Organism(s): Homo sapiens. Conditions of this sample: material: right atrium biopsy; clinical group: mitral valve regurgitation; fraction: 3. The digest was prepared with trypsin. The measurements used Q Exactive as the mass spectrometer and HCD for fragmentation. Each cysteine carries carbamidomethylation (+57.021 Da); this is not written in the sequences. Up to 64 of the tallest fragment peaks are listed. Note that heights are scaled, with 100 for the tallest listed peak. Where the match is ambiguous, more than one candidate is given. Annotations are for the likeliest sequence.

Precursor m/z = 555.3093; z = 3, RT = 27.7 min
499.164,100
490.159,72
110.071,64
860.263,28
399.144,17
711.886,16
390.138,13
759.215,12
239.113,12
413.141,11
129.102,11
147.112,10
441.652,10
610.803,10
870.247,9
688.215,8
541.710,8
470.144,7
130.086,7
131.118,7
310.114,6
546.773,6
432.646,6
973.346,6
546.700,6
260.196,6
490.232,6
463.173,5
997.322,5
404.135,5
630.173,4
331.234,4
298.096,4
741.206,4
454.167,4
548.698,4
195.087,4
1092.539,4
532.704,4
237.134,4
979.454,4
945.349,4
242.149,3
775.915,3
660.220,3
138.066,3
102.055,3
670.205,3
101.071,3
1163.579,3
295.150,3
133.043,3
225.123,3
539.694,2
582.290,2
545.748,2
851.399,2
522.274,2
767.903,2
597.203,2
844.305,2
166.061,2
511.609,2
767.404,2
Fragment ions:
- y1 +K, 147.112
- y2 +L, 260.196
- y3 +A, 331.234
- y12^2+, 711.886
- y13^2+ +Q, 775.915
- b2 +LQ, 242.149
- b9, 1092.539
- b9^2+, 546.773
- b10^2+ +Q, 610.803
- y1-18, 129.102
- y1-17, 130.086
- y13-17^2+, 767.404
- b2-17, 225.123
- internal-HRLD, 522.274
- Imm-Q, 101.071
- Imm-E, 102.055
- Imm-H, 110.071
- y13-17^2+ isotope, 767.903
Best match: LQHRLDEAEQLALK (confidence 50%) or LQHRLDEAEQIALK (confidence 50%)
The I/L forms fit the peaks equally well.
Precursor neutral mass: 1662.906 Da